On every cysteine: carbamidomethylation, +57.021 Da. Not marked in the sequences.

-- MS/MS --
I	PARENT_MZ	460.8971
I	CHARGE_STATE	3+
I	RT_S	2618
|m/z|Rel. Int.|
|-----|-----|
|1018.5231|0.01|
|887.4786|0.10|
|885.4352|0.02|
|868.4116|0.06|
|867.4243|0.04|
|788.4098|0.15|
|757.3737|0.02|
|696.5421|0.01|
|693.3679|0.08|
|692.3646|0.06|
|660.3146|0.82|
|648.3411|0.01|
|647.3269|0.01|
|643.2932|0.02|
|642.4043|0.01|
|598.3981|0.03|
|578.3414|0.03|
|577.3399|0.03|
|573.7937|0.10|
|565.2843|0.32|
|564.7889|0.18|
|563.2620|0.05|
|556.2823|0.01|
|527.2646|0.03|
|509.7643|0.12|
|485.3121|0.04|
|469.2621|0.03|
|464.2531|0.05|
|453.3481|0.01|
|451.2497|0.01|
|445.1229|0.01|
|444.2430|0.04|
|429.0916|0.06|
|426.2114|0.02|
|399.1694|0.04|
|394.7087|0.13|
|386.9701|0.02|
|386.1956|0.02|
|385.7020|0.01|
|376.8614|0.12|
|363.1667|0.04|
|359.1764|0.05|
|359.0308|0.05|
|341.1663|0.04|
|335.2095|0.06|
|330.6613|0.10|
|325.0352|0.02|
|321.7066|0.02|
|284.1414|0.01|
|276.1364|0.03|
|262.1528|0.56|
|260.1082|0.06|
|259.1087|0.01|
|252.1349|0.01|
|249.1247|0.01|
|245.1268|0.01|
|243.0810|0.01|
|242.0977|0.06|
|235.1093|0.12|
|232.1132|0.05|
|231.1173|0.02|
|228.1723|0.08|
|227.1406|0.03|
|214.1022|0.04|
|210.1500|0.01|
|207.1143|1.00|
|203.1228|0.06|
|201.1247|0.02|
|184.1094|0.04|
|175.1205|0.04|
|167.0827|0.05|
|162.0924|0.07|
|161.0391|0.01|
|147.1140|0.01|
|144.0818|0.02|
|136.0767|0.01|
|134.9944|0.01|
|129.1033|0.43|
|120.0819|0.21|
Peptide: SFQMVKPWDSR
Chance of being right: 99%
Competing matches: none found
Chemical formula: C62H93N17O17S; Theoretical neutral mass: 1379.6656 Da; Bond coverage: 9 of 10; Taxon: Homo sapiens; Precursor neutral mass: 1379.669 Da; Order not shown by the fragments: W8-D9
Fragment assignments:
- 175.1205: y1
- 262.1528: y2
- 563.2620: y4
- 660.3146: y5
- 330.6613: y5^2
- 788.4098: y6
- 394.7087: y6^2
- 887.4786: y7
- 444.2430: y7^2
- 1018.5231: y8
- 509.7643: y8^2
- 573.7937: y9^2
- 647.3269: y10^2
- 235.1093: b2
- 363.1667: b3
- 245.1268: y2-17
- 643.2932: y5-17
- 385.7020: y6-18^2
- 386.1956: y6-17^2
- 564.7889: y9-18^2
- 565.2843: y9-17^2
- 207.1143: a2
- 203.1228: int MV-28
- 228.1723: int VK
- 231.1173: int MV
- 232.1132: int QM-28
- 260.1082: int QM
- 276.1364: int FQ
- 284.1414: int PW
- 359.1764: int QMV
- 399.1694: int PWD
- 527.2646: int KPWD
- 120.0819: imm. F

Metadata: Species sampled: Homo sapiens. Peptides were fragmented with HCD.